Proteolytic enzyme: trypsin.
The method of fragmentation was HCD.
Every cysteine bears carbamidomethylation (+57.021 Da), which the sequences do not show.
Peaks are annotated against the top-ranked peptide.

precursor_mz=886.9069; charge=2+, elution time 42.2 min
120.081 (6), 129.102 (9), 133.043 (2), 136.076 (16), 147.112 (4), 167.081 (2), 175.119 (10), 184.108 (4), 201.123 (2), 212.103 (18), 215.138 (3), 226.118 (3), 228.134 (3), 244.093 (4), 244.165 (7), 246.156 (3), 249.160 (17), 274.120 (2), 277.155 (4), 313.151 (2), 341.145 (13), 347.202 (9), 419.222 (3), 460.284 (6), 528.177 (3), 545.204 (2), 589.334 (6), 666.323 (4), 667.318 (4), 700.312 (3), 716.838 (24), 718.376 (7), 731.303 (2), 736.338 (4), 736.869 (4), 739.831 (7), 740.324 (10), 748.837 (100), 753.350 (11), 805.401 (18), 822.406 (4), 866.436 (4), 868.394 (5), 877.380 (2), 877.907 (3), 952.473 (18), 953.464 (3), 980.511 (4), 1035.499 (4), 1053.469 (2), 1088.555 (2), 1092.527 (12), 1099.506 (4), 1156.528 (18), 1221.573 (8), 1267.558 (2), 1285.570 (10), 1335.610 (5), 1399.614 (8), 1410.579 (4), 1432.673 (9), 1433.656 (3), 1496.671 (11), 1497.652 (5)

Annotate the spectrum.
175.119: y1 +R, 246.156: y2 +A, 347.202: y3 +T, 460.284: y4 +I, 589.334: y5 +E, 718.376: y6 +E, 805.401: y7 +S, 952.473: y8 +F, 1099.506: y9 +M(+15.99), 1156.528: y10 +G, 1285.570: y11 +E, 1399.614: y12 +N, 700.312: y12^2+, 1496.671: y13 +P, 748.837: y13^2+, 277.155: b2 +YL, 1092.527: y10-CH4SO, 1221.573: y11-CH4SO, 1267.558: y11-H2O, 1335.610: y12-CH4SO, 1432.673: y13-CH4SO, 716.838: y13-CH4SO^2+, 739.831: y13-H2O^2+, 740.324: y13-NH3^2+, 249.160: a2, 877.907: precursor-H2O^2+, 184.108: internal-PN-CO, 212.103: internal-PN, 215.138: internal-IT, 244.093: internal-NE, 341.145: internal-PNE, 545.204: internal-PNEGM(+15.99), 120.081: imm(F), 136.076: imm(Y)

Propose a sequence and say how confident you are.
* YLPNEGM(+15.99)FSEEITAR, 90%

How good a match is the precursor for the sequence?
Taking 886.9116 as the calculated m/z, the error equals -5.3 ppm.